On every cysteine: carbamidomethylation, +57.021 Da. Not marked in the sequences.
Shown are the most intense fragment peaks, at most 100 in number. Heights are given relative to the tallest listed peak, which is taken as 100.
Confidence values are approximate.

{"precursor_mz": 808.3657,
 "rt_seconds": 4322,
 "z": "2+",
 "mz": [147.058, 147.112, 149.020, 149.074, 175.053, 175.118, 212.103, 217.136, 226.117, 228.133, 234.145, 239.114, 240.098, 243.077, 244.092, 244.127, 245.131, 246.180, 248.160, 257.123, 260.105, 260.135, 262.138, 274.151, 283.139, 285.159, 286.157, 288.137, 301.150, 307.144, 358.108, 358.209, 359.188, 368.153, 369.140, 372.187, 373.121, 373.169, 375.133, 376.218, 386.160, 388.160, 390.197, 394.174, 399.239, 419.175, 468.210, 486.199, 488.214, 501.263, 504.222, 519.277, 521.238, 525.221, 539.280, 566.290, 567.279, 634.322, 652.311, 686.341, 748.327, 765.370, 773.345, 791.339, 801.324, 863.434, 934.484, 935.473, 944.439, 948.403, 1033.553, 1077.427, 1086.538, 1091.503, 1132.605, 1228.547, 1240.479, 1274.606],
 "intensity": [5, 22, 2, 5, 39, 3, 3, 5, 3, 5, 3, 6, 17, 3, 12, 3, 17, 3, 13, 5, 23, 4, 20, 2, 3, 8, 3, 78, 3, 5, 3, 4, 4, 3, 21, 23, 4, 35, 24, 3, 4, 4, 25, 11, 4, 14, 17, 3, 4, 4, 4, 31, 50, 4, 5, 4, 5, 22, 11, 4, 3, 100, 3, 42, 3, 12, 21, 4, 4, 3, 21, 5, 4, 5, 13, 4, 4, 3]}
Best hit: MQQHFEFEYQTK, probability 90%
Modified residues: none | Formula: C73H102N18O22S | Bond coverage: 10 of 11 | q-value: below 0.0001 | Source protein: Asparagine synthetase [glutamine-hydrolyzing] (ASNS, P08243) | Precursor neutral mass: 1614.717 Da
Annotated peaks: y1 at 147.112, b2-NH3 at 243.077, y2 at 248.160, b2 at 260.105, y3-H2O at 358.209, y3-NH3 at 359.188, y3 at 376.218, b3 at 388.160, b4 at 525.221, y4 at 539.280, b6 at 801.324, y7 at 944.439, b7 at 948.403, b8 at 1077.427, y8 at 1091.503, y9 at 1228.547

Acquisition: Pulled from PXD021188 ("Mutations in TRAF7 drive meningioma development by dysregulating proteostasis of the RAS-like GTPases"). The sample was taken from Homo sapiens. Experimental condition: material: primary meningeal cells; extract: tryptic digest, total proteome. The protease here was trypsin. Source instrument: Q Exactive HF.